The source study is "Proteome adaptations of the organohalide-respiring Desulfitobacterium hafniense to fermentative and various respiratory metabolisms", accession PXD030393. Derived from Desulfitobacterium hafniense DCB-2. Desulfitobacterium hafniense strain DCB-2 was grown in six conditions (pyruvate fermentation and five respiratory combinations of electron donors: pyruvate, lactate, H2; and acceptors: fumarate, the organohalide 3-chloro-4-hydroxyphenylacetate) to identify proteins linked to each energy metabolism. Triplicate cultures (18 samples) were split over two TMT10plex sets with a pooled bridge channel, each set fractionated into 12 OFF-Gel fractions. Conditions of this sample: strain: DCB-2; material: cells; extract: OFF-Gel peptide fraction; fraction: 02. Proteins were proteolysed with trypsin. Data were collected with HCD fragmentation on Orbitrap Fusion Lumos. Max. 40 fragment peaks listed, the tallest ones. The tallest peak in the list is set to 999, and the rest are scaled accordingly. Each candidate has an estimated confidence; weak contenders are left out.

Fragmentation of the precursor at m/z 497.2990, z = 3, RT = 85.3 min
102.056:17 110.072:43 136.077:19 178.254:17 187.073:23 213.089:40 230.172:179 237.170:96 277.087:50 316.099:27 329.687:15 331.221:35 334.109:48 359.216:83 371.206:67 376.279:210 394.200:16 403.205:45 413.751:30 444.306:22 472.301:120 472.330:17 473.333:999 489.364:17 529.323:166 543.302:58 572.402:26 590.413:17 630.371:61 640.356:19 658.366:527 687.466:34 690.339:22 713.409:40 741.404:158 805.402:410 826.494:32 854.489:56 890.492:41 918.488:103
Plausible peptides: {"[TMT6plex]-ELGEM[Oxidation]LVPK[TMT6plex]": "99%"}
Elemental formula: C61[13C]8H118N12[15N]2O19S
Theoretical neutral mass: 1488.8627 Da
Matched intensity: 87%
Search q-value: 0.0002
Species: Desulfitobacterium hafniense
Observed mass: 1488.875 Da
Order taken from the database: none
Interpreted peaks:
  102.056 immonium E
  187.073 int GE
  230.172 whole tag
  237.170 y2 2+
  277.087 int EM[Oxidation]
  316.099 int GEM[Oxidation]-H2O
  331.221 a1
  334.109 int GEM[Oxidation]
  359.216 b1
  376.279 y1
  444.306 a2
  472.301 b2
  473.333 y2
  529.323 b3
  572.402 y3
  630.371 a4
  640.356 b4-H2O
  658.366 b4
  741.404 b5-CH4SO
  805.402 b5
  854.489 b6-CH4SO
  890.492 a6
  918.488 b6